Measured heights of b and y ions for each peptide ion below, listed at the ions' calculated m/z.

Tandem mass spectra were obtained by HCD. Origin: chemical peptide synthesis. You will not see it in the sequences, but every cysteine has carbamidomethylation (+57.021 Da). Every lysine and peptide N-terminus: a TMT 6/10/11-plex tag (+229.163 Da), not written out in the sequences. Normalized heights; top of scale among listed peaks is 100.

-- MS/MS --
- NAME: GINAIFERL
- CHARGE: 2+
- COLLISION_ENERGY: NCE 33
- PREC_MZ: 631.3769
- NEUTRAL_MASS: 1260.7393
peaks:
132.10,8 (y1)
287.19,12 (b1)
288.20,52 (y2)
400.28,24 (b2)
514.32,20 (b3)
564.31,12 (y4)
565.83,80 (b8^2+)
585.36,60 (b4)
677.40,8 (y5)
698.44,100 (b5)
748.44,8 (y6)
845.51,36 (b6)
862.48,20 (y7)
974.55,36 (b7)
975.56,24 (y8)

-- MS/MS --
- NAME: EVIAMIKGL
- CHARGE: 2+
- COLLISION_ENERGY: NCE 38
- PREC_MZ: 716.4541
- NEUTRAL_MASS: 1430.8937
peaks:
359.21,100 (b1)
458.28,84 (b2)
546.38,49 (y3)
571.37,69 (b3)
622.40,53 (b7^2+)
642.40,72 (b4)
650.91,26 (b8^2+)
659.47,32 (y4)
773.44,66 (b5)
790.51,38 (y5)
861.54,67 (y6)
886.53,42 (b6)
974.63,43 (y7)
1073.70,31 (y8)

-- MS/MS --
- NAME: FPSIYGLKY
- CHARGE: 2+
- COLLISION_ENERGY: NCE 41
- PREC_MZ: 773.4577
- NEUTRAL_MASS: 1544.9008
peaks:
377.24,100 (b1)
474.29,8 (b2)
539.34,54 (y2)
561.32,31 (b3)
652.42,19 (y3)
674.41,23 (b4)
682.92,3 (b8^2+)
709.44,64 (y4)
837.47,17 (b5)
872.51,59 (y5)
894.49,22 (b6)
985.59,14 (y6)
1007.58,13 (b7)
1072.62,13 (y7)
1169.68,62 (y8)

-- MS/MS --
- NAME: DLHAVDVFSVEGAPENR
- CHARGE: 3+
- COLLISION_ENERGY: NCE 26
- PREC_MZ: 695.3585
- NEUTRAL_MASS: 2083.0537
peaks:
175.12,1 (y1)
258.13,2 (y4^2+)
289.16,5 (y2)
298.17,10 (b3^2+)
333.69,20 (b4^2+)
345.20,2 (b1)
383.23,13 (b5^2+)
436.22,1 (y8^2+)
440.74,100 (b6^2+)
458.28,1 (b2)
490.27,75 (b7^2+)
515.26,30 (y4)
553.27,1 (y10^2+)
563.81,31 (b8^2+)
586.29,9 (y5)
595.34,5 (b3)
607.32,31 (b9^2+)
643.32,53 (y6)
656.86,3 (b10^2+)
666.38,5 (b4)
721.38,25 (b11^2+)
749.89,17 (b12^2+)
765.45,5 (b5)
772.36,49 (y7)
785.41,8 (b13^2+)
871.43,19 (y8)
880.47,6 (b6)
958.46,34 (y9)
979.54,7 (b7)
1105.53,21 (y10)
1126.61,3 (b8)
1204.60,3 (y11)
1213.64,1 (b9)
1319.62,6 (y12)
1418.69,1 (y13)

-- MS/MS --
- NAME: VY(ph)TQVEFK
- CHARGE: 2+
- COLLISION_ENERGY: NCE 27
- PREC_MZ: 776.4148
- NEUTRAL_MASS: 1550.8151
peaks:
329.24,57 (b1)
376.28,60 (y1)
523.34,100 (y2)
572.27,30 (b2)
652.39,64 (y3)
751.46,30 (y4)
801.37,27 (b4)
879.51,15 (y5)
900.44,42 (b5)
980.56,27 (y6)
1029.49,72 (b6)
1176.55,23 (b7)
1223.59,33 (y7)

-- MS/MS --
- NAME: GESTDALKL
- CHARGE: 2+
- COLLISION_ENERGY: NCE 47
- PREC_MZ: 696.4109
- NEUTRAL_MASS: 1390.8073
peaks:
287.19,19 (b1)
416.23,30 (b2)
489.36,26 (y2)
503.27,15 (b3)
602.44,9 (y3)
604.31,8 (b4)
673.48,13 (y4)
719.34,100 (b5)
788.51,2 (y5)
790.38,31 (b6)
903.46,11 (b7)
976.59,2 (y7)
1105.63,2 (y8)

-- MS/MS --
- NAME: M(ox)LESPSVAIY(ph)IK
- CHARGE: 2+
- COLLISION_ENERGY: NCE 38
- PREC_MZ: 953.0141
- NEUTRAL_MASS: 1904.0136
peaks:
376.28,100 (y1)
377.21,32 (b1)
489.36,34 (y2)
490.29,11 (b2)
619.33,23 (b3)
706.36,19 (b4)
732.39,41 (y3)
845.47,29 (y4)
890.45,7 (b6)
916.51,51 (y5)
989.52,8 (b7)
1015.58,12 (y6)
1060.55,10 (b8)
1102.61,14 (y7)
1173.64,3 (b9)
1199.66,37 (y8)
1286.70,12 (y9)
1528.82,6 (y11)

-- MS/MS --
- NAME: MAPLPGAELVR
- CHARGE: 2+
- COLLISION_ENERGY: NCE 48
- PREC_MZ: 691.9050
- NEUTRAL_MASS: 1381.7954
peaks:
175.12,77 (y1)
274.19,11 (y2)
361.21,100 (b1)
387.27,25 (y3)
432.25,78 (b2)
516.31,3 (y4)
529.30,18 (b3)
587.35,3 (y5)
642.38,49 (b4)
644.37,6 (y6)
741.43,21 (y7)
796.46,9 (b6)
854.51,2 (y8)
867.50,5 (b7)
951.56,14 (y9)
996.54,5 (b8)
1022.60,6 (y10)

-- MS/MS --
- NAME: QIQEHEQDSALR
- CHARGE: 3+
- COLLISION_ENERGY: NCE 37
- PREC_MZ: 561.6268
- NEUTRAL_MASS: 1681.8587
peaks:
175.12,35 (y1)
288.20,4 (y2)
358.23,37 (b1)
359.24,9 (y3)
433.24,56 (b5^2+)
446.27,57 (y4)
471.31,42 (b2)
478.23,26 (y8^2+)
497.76,34 (b6^2+)
542.75,2 (y9^2+)
561.30,39 (y5)
561.79,12 (b7^2+)
599.37,52 (b3)
606.78,1 (y10^2+)
619.30,23 (b8^2+)
662.82,12 (b9^2+)
663.33,12 (y11^2+)
689.36,73 (y6)
698.34,7 (b10^2+)
728.41,100 (b4)
754.88,3 (b11^2+)
818.40,76 (y7)
865.47,7 (b5)
955.46,18 (y8)
994.52,2 (b6)
1084.50,8 (y9)
1212.56,3 (y10)
1325.64,1 (y11)

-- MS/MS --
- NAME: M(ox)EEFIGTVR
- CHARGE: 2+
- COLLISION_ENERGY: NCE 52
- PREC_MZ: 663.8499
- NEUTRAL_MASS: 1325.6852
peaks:
175.12,100 (y1)
274.19,21 (y2)
375.24,3 (y3)
377.21,3 (b1)
432.26,12 (y4)
506.25,3 (b2)
545.34,5 (y5)
635.29,6 (b3)
692.41,8 (y6)
782.36,1 (b4)
821.45,3 (y7)
950.49,2 (y8)

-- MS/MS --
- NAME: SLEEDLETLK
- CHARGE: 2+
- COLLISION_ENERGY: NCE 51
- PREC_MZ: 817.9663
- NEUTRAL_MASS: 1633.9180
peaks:
317.20,100 (b1)
376.28,33 (y1)
430.29,31 (b2)
489.36,10 (y2)
559.33,31 (b3)
590.41,7 (y3)
688.37,15 (b4)
719.45,3 (y4)
803.40,72 (b5)
832.53,2 (y5)
916.48,6 (b6)
1045.53,3 (b7)

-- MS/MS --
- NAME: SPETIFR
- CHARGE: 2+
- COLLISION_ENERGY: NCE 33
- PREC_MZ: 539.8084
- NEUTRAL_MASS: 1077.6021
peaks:
175.12,100 (y1)
317.20,76 (b1)
322.19,9 (y2)
381.71,5 (y6^2+)
435.27,5 (y3)
536.32,55 (y4)
543.30,48 (b3)
644.35,67 (b4)
757.43,81 (b5)
762.41,74 (y6)
904.50,42 (b6)

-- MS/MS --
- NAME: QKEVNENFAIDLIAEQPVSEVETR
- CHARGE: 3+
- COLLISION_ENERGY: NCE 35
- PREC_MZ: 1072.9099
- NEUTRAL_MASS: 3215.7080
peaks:
120.08,3 (imm. F)
175.12,9 (y1)
276.17,20 (y2)
358.23,4 (b1)
405.21,3 (y3)
422.77,11 (b3^2+)
472.30,5 (b4^2+)
504.28,9 (y4)
529.32,13 (b5^2+)
593.85,24 (b6^2+)
633.32,3 (y5)
650.87,76 (b7^2+)
720.35,10 (y6)
724.40,59 (b8^2+)
759.92,61 (b9^2+)
816.46,13 (b10^2+)
819.42,4 (y7)
844.53,7 (b3)
873.97,100 (b11^2+)
916.47,52 (y8)
930.52,11 (b12^2+)
943.60,5 (b4)
987.06,2 (b13^2+)
1022.58,1 (b14^2+)
1044.53,17 (y9)
1057.64,6 (b5)
1173.57,20 (y10)
1186.68,5 (b6)
1244.61,47 (y11)
1292.70,1 (b19^2+)
1300.73,9 (b7)
1357.70,20 (y12)
1447.79,5 (b8)
1470.78,12 (y13)
1518.83,5 (b9)
1585.81,13 (y14)
1631.92,1 (b10)
1698.89,5 (y15)
1746.94,4 (b11)
1769.93,3 (y16)
1860.03,1 (b12)

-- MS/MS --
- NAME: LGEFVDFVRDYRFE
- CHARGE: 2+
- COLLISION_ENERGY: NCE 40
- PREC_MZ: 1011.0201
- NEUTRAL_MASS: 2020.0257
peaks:
148.06,2 (y1)
295.13,14 (y2)
343.25,24 (b1)
400.28,18 (b2)
451.23,5 (y3)
529.32,39 (b3)
566.28,8 (y8^2+)
614.29,100 (y4)
676.39,23 (b4)
704.38,5 (b10^2+)
729.32,10 (y5)
775.46,14 (b5)
863.96,2 (b12^2+)
890.48,52 (b6)
1037.55,10 (b7)
1131.56,7 (y8)
1136.62,5 (b8)
1292.72,4 (b9)
1407.75,8 (b10)